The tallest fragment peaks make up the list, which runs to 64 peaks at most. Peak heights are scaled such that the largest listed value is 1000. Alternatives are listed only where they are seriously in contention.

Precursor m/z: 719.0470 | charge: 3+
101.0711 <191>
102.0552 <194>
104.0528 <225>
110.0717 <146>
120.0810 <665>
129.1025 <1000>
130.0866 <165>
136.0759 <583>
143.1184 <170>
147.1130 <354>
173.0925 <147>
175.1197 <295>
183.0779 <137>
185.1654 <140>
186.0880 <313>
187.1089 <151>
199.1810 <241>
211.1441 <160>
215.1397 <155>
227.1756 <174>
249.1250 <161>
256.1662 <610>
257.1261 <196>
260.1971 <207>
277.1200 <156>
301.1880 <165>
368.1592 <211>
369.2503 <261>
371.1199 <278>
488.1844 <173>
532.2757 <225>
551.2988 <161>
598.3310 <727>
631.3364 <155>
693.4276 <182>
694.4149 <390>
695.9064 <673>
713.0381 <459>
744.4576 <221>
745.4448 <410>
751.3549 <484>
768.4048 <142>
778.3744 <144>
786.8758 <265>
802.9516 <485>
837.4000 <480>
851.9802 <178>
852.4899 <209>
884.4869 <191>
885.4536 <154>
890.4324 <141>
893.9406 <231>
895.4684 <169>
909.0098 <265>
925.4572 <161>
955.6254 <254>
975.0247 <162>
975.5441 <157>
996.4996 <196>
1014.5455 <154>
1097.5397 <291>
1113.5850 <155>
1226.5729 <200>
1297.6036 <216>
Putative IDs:
- AAIIITAGFAETNNHVLEDR (almost certain, 99%)
PTMs: none | Molecular formula: C94H151N27O31 | Error: +5.7 ppm | Explained intensity: 34% | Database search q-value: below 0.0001 | From protein: acetate--CoA ligase (ADP-forming) (acd, Q6M0L7) | Protein's organism: Methanococcus maripaludis | Measured neutral mass: 2154.119 Da
Peak labels: {"imm. F": 120.0810, "b3": 256.1662, "y13 2+": 751.3549, "y15 2+": 837.4000, "parent-H2O 3+": 713.0381, "y1": 175.1197, "y9": 1097.5397, "y14 2+": 786.8758, "b4": 369.2503, "y16 2+": 893.9406, "y4": 532.2757, "y11": 1297.6036, "y10": 1226.5729, "y8": 996.4996, "imm. E": 102.0552, "b8-H2O": 693.4276, "y5": 631.3364, "imm. H": 110.0717, "y14-NH3 2+": 778.3744, "y6": 768.4048}

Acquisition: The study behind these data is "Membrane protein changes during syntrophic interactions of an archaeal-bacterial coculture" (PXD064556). The study covers Nitratidesulfovibrio vulgaris str. Hildenborough and Methanococcus maripaludis S2. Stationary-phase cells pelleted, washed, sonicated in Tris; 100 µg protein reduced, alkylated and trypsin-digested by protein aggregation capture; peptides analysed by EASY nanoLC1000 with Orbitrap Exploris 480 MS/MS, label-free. The digesting enzyme was trypsin. Mass spectrometer Orbitrap Exploris 480, fragmentation HCD.